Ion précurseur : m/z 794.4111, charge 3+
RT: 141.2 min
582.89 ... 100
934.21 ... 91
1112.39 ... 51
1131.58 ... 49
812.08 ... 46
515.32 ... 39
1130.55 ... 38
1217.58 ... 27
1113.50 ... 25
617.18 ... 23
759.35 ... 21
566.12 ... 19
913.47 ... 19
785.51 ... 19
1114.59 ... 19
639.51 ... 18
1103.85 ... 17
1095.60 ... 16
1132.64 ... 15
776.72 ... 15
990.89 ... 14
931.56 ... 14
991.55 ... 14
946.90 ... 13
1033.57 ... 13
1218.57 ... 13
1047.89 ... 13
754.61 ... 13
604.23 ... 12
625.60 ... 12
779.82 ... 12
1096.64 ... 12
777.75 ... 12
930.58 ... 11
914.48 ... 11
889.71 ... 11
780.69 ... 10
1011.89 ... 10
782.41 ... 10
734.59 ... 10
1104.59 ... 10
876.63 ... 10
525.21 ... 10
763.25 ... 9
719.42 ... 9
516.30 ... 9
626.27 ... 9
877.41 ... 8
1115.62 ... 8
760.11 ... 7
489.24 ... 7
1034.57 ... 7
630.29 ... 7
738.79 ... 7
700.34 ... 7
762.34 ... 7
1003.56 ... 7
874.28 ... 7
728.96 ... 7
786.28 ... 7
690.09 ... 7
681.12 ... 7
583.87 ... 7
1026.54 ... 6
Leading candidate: [TMT6plex]-EFK[TMT6plex]GEDLTEDEDGGIIR, 99%
Formula: C97[13C]8H167N23[15N]2O37
Monoisotopic mass: 2380.2164 Da
Share of listed intensity explained: 42%
Cleavages seen: 11 of 16
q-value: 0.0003
Source protein: Peptidyl-prolyl cis-trans isomerase FKBP4 (Fkbp4, Q9QVC8)
Position in protein: 136-152
Observed mass: 2380.211 Da
Termini: one end was not made by the enzyme
Residues the ladder does not order: K3-D6, I16-R17
Annotation:
582.89 ... 100 b6++
934.21 ... 91 b12++
1112.39 ... 51 none
1131.58 ... 49 none
812.08 ... 46 b10++
515.32 ... 39 y5
1130.55 ... 38 none
1217.58 ... 27 y11
1113.50 ... 25 none
617.18 ... 23 none
759.35 ... 21 y7
566.12 ... 19 none
913.47 ... 19 none
785.51 ... 19 none
1114.59 ... 19 none
639.51 ... 18 b7++
1103.85 ... 17 none
1095.60 ... 16 none
1132.64 ... 15 none
776.72 ... 15 none
990.89 ... 14 b14++
931.56 ... 14 none
991.55 ... 14 none
946.90 ... 13 none
1033.57 ... 13 none
1218.57 ... 13 y11 M+1
1047.89 ... 13 b15++
754.61 ... 13 b9++
604.23 ... 12 none
625.60 ... 12 none
779.82 ... 12 none
1096.64 ... 12 none
777.75 ... 12 none
930.58 ... 11 none
914.48 ... 11 none
889.71 ... 11 none
780.69 ... 10 none
1011.89 ... 10 y16++
782.41 ... 10 none
734.59 ... 10 none
1104.59 ... 10 y10
876.63 ... 10 b11++
525.21 ... 10 none
763.25 ... 9 none
719.42 ... 9 none
516.30 ... 9 y5 M+1
626.27 ... 9 y15+++
877.41 ... 8 none
1115.62 ... 8 none
760.11 ... 7 none
489.24 ... 7 none
1034.57 ... 7 none
630.29 ... 7 y6
738.79 ... 7 none
700.34 ... 7 none
762.34 ... 7 none
1003.56 ... 7 none
874.28 ... 7 y8
728.96 ... 7 none
786.28 ... 7 none
690.09 ... 7 b8++
681.12 ... 7 none
583.87 ... 7 none
1026.54 ... 6 none

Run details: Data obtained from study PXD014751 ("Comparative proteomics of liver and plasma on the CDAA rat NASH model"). The specimen is from Rattus norvegicus. The sample: strain: Han Wistar (RjHan:WI); time: 12 weeks on diet; diet: CDAA and CSAA animals mixed in one TMT plex. The digesting enzyme was trypsin. Measured on Orbitrap Fusion Lumos (CID). Fragments were measured at unit resolution, so match them within 0.5 m/z.